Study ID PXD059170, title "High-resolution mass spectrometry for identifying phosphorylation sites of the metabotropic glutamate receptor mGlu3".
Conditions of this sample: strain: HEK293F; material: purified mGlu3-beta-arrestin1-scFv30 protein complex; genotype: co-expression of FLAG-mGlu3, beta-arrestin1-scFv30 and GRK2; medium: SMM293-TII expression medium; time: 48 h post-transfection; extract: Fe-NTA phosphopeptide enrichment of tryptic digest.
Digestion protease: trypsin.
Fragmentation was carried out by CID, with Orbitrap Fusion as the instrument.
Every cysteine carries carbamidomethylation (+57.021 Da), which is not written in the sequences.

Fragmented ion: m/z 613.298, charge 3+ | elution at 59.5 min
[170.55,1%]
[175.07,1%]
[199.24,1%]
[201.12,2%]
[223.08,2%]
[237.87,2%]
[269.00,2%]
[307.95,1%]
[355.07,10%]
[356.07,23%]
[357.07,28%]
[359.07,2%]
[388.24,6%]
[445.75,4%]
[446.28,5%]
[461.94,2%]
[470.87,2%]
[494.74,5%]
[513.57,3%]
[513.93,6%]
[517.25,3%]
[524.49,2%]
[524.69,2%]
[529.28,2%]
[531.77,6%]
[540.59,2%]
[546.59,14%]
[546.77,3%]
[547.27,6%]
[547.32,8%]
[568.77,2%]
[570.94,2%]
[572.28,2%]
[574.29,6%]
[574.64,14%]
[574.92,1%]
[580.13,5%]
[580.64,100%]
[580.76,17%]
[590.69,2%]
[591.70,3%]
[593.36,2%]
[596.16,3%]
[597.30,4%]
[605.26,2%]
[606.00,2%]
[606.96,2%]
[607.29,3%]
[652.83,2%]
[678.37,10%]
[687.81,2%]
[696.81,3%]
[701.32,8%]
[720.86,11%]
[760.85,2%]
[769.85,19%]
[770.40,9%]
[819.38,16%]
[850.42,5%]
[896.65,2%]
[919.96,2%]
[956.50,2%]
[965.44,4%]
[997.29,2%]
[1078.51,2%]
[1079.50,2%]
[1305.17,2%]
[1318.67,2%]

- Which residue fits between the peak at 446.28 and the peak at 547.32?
  The match is threonine (T): gap 101.04, residue mass 101.05.

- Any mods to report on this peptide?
  Yes - phosphorylation on S7.

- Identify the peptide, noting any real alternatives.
  * SLVHRLS[+79.9663]DGDMTSALR, very high, 99%

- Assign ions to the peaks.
  b2: 201.12
b7-H3PO4 2+: 388.24
b8-H3PO4 2+: 445.75
y4: 446.28
b8 2+: 494.74
y13 3+: 513.57
b10-H3PO4 2+: 531.77
y14 3+: 546.59
y5: 547.32
prec-H3PO4 3+: 580.64
b10 2+: 580.76
b5: 593.36
b11-H3PO4 2+: 597.30
prec-H2O 3+: 607.29
y6: 678.37
b12-H2O 2+: 687.81
b12 2+: 696.81
y12 2+: 701.32
y13-H3PO4 2+: 720.86
y13-H2O 2+: 760.85
y13 2+: 769.85
y14-H3PO4 2+: 770.40
y14 2+: 819.38
y8: 850.42
y9: 965.44